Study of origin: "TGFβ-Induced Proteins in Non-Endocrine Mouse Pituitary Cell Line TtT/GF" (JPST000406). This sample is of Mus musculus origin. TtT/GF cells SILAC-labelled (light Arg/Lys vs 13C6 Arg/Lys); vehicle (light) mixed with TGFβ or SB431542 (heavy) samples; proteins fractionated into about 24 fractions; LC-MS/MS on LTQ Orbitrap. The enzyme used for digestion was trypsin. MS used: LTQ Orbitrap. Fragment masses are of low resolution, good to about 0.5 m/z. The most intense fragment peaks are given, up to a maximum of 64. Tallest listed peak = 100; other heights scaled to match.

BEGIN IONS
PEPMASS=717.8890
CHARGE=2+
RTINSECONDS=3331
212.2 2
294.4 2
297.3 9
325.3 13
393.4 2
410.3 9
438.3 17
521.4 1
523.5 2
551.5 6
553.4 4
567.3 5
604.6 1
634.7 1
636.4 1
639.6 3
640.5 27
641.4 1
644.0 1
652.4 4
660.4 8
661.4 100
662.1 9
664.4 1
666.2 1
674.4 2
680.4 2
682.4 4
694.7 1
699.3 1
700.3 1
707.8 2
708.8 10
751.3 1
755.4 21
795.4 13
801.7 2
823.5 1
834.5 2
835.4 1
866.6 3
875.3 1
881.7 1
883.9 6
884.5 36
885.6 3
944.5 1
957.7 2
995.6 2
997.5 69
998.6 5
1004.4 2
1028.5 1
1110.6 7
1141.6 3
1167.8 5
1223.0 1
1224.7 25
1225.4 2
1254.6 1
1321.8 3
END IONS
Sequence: IPGGIIEDSC(+57.02)VLR(+6.02) (99%)
Mods: carbamidomethylation on C10 and a heavy SILAC label on R13
Matched intensity: 82%
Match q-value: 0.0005
Protein: T-complex protein 1 subunit gamma (Cct3, P80318)
Residues: 204-216
Explained peaks:
297.3 → a4+
325.3 → b4+
393.4 → y3+
410.3 → a5+
438.3 → b5+
551.5 → b6+
553.4 → y4+
640.5 → y5+
641.4 → y5+ isotope
661.4 → y12++
680.4 → b7+
708.8 → prec-H2O++
755.4 → y6+
795.4 → b8+
884.5 → y7+
885.6 → y7+ isotope
997.5 → y8+
998.6 → y8+ isotope
1110.6 → y9+
1141.6 → b11+
1167.8 → y10+
1224.7 → y11+
1321.8 → y12+